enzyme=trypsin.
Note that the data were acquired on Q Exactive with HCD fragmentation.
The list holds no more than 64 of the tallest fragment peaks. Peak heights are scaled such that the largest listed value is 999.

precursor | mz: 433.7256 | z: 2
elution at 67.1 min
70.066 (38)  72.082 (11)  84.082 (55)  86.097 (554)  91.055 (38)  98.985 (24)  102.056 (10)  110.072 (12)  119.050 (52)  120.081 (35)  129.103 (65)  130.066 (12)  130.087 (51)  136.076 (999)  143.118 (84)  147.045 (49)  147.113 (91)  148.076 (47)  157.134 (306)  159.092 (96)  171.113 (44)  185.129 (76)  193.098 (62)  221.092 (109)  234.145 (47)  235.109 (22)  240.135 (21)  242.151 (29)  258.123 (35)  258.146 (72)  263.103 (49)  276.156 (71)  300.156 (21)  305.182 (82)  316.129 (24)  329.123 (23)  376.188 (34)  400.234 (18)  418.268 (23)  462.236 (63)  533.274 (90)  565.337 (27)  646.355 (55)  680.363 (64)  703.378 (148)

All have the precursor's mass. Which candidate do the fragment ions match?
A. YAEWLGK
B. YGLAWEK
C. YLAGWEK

Answer: B, YGLAWEK.

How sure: 99%
Labelled peaks: Y immonium 136.076 | L/I immonium 86.097 | int(LA-CO) 157.134 | y6 703.378 | b2 221.092 | W immonium 159.092 | y1 147.113 | y4 533.274 | int(GL-CO) 143.118 | int(LA) 185.129 | y2-H2O 258.146 | y2 276.156 | y1-H2O 129.103 | y3 462.236 | a2 193.098 | K-NH3 immonium 84.082 | y5 646.355 | y1-NH3 130.087 | int(GL) 171.113 | int(AW) 258.123 | int(GLA) 242.151 | int(WE) 316.129 | E immonium 102.056